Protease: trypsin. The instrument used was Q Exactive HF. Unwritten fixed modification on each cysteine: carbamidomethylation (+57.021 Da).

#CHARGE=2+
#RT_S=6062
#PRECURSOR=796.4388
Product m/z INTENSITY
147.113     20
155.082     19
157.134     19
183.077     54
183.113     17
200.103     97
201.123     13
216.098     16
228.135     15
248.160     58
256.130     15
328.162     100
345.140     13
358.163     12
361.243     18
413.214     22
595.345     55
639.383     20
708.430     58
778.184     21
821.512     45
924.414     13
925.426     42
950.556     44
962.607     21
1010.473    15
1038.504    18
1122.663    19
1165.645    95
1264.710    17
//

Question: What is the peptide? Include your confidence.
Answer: {"AQQVSQEILSFITK": "high, 99%"}

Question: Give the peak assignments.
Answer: 147.113 [y1], 183.077 [b2-NH3], 183.113 [internal LS-H2O], 200.103 [b2], 201.123 [internal LS], 216.098 [internal SQ], 228.135 [internal QV], 248.160 [y2], 328.162 [b3], 345.140 [internal SQE], 361.243 [y3], 595.345 [y5], 708.430 [y6], 821.512 [y7], 950.556 [y8], 1165.645 [y10], 1264.710 [y11]

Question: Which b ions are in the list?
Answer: b2 and b3.

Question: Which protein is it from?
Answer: Epoxide hydrolase 2 (KK1_048985, A0A151UDY4), residues 180 to 193.